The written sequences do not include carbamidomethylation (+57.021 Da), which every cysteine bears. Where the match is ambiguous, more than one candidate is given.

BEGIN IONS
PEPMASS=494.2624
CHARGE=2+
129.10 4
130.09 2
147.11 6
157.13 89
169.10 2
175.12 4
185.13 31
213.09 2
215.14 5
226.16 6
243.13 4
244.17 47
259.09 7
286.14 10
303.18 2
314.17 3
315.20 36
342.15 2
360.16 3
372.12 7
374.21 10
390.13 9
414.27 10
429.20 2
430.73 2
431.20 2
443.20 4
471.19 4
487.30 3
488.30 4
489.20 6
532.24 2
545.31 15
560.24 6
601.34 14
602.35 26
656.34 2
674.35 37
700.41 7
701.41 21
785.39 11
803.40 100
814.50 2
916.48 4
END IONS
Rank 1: ALEEMVAPK
Match confidence: high, 99%
Mods: none; Formula: C43H74N10O14S; Mass error: -0.4 ppm; Bonds covered: 8 of 8; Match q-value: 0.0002; Precursor neutral mass: 986.510 Da
What each peak is:
m/z 803.40: y7+
m/z 157.13: a2+
m/z 244.17: y2+
m/z 674.35: y6+
m/z 315.20: y3+
m/z 185.13: b2+
m/z 545.31: y5+
m/z 785.39: y7-H2O+
m/z 414.27: y4+
m/z 390.13: int EEM
m/z 372.12: int EEM-H2O
m/z 259.09: int EE
m/z 226.16: y2-H2O+
m/z 489.20: int EEMV
m/z 147.11: y1+
m/z 215.14: int LE-CO
m/z 243.13: int LE
m/z 916.48: y8+
m/z 129.10: y1-H2O+
m/z 360.16: int EMV
m/z 314.17: b3+
m/z 431.20: int EMVA
m/z 342.15: int EMV-H2O
m/z 656.34: y6-H2O+
m/z 130.09: y1-NH3+
m/z 169.10: int AP

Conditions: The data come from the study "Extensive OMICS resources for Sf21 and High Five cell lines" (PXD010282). The study's record names Spodoptera frugiperda and Trichoplusia ni. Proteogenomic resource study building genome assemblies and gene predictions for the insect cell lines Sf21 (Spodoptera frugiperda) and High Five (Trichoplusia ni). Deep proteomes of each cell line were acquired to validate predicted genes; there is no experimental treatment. The sample: strain: High Five; material: cells; extract: tryptic peptides, high pH reversed-phase prefractionated; method: MaxQuant Andromeda peak list, HCD FTMS. Proteins were proteolysed with trypsin. The software merged each recognised isotope cluster into one peak at charge 1.